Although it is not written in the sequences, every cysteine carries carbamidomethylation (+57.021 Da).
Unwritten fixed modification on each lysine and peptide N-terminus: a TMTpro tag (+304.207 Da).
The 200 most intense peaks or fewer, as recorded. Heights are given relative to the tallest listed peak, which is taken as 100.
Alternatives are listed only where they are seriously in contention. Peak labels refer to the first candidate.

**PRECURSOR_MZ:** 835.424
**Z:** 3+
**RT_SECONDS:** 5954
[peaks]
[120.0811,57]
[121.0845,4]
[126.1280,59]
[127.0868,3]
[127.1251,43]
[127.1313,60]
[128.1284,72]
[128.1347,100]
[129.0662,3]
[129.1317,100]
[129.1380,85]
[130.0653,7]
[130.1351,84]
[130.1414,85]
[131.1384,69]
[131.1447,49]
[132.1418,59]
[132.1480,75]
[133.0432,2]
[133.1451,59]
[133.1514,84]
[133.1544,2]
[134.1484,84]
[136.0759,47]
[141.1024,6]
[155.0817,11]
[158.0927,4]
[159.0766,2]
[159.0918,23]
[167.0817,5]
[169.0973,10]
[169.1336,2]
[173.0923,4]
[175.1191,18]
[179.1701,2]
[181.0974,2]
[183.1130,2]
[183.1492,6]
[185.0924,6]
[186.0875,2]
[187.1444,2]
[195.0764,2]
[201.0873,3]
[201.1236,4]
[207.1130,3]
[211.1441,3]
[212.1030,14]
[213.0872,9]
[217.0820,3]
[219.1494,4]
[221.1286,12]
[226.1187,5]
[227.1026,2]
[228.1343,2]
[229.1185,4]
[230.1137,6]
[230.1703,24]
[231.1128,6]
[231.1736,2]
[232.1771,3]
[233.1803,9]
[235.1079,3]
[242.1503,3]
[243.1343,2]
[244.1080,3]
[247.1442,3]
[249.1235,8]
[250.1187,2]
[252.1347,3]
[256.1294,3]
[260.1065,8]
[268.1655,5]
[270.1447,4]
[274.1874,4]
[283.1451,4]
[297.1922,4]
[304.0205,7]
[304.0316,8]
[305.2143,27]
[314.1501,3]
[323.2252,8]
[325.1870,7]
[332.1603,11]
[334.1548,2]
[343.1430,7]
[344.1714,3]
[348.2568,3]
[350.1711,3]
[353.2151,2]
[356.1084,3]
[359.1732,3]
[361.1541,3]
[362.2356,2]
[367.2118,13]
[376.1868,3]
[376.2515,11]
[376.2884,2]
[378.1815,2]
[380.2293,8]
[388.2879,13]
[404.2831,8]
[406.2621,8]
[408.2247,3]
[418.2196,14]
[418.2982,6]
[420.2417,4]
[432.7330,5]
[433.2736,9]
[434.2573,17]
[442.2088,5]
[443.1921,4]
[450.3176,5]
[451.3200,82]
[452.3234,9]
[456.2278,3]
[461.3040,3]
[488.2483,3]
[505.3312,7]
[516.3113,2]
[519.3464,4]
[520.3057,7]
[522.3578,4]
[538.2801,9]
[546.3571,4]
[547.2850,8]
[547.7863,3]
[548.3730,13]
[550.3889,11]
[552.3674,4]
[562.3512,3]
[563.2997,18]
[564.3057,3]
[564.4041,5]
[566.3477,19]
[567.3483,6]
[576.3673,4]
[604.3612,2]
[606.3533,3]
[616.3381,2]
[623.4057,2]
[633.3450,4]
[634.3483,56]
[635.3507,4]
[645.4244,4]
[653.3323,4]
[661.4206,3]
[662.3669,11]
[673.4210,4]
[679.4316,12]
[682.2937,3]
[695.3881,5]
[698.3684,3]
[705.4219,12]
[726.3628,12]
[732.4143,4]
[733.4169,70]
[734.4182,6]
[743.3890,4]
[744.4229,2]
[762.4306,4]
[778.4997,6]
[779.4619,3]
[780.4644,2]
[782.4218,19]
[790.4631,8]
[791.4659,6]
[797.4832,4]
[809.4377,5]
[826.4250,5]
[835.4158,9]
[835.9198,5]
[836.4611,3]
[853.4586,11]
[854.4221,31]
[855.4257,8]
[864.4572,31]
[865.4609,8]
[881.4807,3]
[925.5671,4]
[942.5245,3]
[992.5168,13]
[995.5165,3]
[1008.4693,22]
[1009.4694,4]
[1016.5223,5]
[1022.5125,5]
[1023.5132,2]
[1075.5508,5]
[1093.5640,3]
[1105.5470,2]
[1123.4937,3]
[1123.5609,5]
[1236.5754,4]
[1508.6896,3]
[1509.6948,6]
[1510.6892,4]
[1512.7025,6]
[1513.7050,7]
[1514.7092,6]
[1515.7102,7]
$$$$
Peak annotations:
- y1, 451.3200
- y2, 566.3477
- y3, 695.3881
- y4, 782.4218
- y5, 853.4586
- y6, 1016.5223
- b1, 376.2515
- b2, 433.2736
- b3, 520.3057
- b4, 634.3483
- b5, 733.4169
- b6, 864.4572
- b7, 992.5168
- b8, 1093.5640
- b4-H2O, 616.3381
- b8-H2O, 1075.5508
- a1, 348.2568
- a4, 606.3533
- a5, 705.4219
- a6, 836.4611
- internal-AS, 159.0766
- internal-YA-CO, 207.1130
- internal-QT-H2O, 212.1030
- internal-SE, 217.0820
- internal-TF-CO, 221.1286
- internal-QT, 230.1137
- internal-TF-H2O, 231.1128
- internal-YA, 235.1079
- internal-TF, 249.1235
- internal-MQ, 260.1065
- internal-TFT-H2O, 332.1603
- internal-MQT-H2O, 343.1430
- internal-TFT, 350.1711
- internal-VMQ, 359.1732
- internal-MQT, 361.1541
- imm. F, 120.0811
- imm. Y, 136.0759
- intact tag, 305.2143
- reporter, 126.1280
- reporter, 127.1251
- reporter, 127.1313
- reporter, 128.1284
- reporter, 128.1347
- reporter, 129.1317
- reporter, 129.1380
- reporter, 130.1351
- reporter, 130.1414
- reporter, 131.1384
- reporter, 131.1447
- reporter, 132.1418
- reporter, 132.1480
- reporter, 133.1451
- reporter, 133.1514
- reporter, 133.1544
- reporter, 134.1484
- imm. F isotope, 121.0845
- y1 isotope, 452.3234
- y2 isotope, 567.3483
- b4 isotope, 635.3507
- b5 isotope, 734.4182
- b6 isotope, 865.4609
Candidate: AGSNVMQTFTFYASEDK [high, 99%]
Mods: only the fixed ones | Intensity explained: 70% | Neutral mass: 2503.250 Da | Order not fixed by the main ion series: F9-F11

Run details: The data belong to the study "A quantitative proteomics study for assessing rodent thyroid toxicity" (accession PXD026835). Species sampled: Rattus norvegicus. Tissue lysed in RIPA buffer with inhibitors; SP3 digestion with trypsin; TMTpro 16-plex labelling; two fractions; nano-LC (UltiMate 3000, NanoMate ESI) on Q Exactive HF, top-15 data-dependent acquisition. Digestion enzyme: trypsin. MS2 spectra: HCD, acquired on Q Exactive HF.